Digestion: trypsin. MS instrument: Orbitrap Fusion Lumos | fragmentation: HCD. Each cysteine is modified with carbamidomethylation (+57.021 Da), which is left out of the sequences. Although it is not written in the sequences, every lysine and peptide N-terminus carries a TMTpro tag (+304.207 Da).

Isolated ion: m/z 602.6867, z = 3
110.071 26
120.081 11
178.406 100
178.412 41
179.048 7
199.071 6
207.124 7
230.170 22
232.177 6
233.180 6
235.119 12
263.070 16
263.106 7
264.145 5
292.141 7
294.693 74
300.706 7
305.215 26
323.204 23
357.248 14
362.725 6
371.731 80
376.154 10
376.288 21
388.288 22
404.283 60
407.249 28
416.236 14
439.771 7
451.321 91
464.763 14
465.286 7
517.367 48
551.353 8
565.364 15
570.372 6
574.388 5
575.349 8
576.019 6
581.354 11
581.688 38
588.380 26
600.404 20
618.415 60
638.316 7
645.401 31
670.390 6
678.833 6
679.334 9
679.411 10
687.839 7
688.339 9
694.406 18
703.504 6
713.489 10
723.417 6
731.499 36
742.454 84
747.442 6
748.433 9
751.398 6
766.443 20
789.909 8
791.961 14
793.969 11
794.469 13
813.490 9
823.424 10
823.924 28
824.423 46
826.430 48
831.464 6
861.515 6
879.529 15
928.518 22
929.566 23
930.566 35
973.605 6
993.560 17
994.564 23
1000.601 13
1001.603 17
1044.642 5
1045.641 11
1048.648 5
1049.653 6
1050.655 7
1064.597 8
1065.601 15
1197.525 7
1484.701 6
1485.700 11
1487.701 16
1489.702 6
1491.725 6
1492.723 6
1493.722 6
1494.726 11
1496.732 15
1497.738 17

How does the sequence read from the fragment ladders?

Charge 3+ and m/z 602.6867 put the neutral mass of the precursor at 1805.038 Da.

Reading from the C-terminal end, the y series starts at water plus a proton (19.018):
y1 451.321: +432.303 = K(+304.21)
y2 588.380: +137.059 = H
y3 645.401: +57.021 = G
y4 742.454: +97.053 = P
y5 813.490: +71.036 = A
y6 928.518: +115.028 = D
The whole peptide (MH+) lies 877.53 above the last y ion, matching an open gap

b ladder, starting at 1.007 for a proton, read from the N-terminus:
b1 404.283: +403.276 = V with the terminal +304.21
b2 517.367: +113.084 = L/I
b3 618.415: +101.048 = T
b4 731.499: +113.084 = L/I
b6 993.560: +262.061 = a mass that would fit D + M(+15.99), or M + M
b7 1064.597: +71.037 = A

Across the two ladders, b 731.499 to the complement of y 928.518: 147.04 = M(+15.99)

The peptide comes out as VITLM[Oxidation]DAPGHK, calculated mass 1805.037 Da. The masses do not tell L from I, so that choice is not read from the ladders.

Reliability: firm
Annotated peaks: H immonium (110.071) | M[Oxidation]D internal (263.070) | PGH internal (292.141) | y2^2 (294.693) | intact tag (305.215) | y3^2 (323.204) | y4^2 (371.731) | LM[Oxidation]D internal (376.154) | a1 (376.288) | b1 (404.283) | y5^2 (407.249) | y1 (451.321) | y6^2 (464.763) | b2 (517.367) | y2-H2O (570.372) | prec-CH4SO^3 (581.354) | y2 (588.380) | b3-H2O (600.404) | b3 (618.415) | y3 (645.401) | a4 (703.504) | b4-H2O (713.489) | b4 (731.499) | y4 (742.454) | y5 (813.490) | y6 (928.518) | b6-CH4SO (929.566) | b6 (993.560) | b7-CH4SO (1000.601) | b7-CH4SO isotope (1001.603) | b7 (1064.597)